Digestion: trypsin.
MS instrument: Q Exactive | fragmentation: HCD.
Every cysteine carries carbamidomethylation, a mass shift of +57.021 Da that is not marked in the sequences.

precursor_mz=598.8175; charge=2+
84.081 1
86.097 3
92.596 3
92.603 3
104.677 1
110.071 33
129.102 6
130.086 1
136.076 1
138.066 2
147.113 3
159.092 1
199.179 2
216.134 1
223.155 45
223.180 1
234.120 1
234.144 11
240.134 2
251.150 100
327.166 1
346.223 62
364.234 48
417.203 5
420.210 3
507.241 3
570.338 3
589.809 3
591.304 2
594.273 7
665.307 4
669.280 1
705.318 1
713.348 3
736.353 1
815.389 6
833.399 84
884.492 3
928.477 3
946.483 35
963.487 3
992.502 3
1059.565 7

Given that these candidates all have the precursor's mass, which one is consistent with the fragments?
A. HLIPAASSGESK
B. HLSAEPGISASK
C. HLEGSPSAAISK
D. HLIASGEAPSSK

Answer: A
Tally of matched b and y ions: 14 for A, 6 for B, 6 for C and 9 for D.

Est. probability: 99%
Fragment ions: immonium K-NH3 at 84.081, immonium L/I at 86.097, immonium H at 110.071, y1-H2O at 129.102, y1-NH3 at 130.086, y1 at 147.113, y2-H2O at 216.134, a2 at 223.155, y2 at 234.144, internal-PAA at 240.134, b2 at 251.150, internal-PAAS at 327.166, b3-H2O at 346.223, b3 at 364.234, y9²⁺ at 417.203, y4 at 420.210, y5 at 507.241, precursor-H2O²⁺ at 589.809, y6 at 594.273, y7 at 665.307, y8 at 736.353, y9-H2O at 815.389, y9 at 833.399, y10-H2O at 928.477, y10 at 946.483, b10 at 963.487, y11 at 1059.565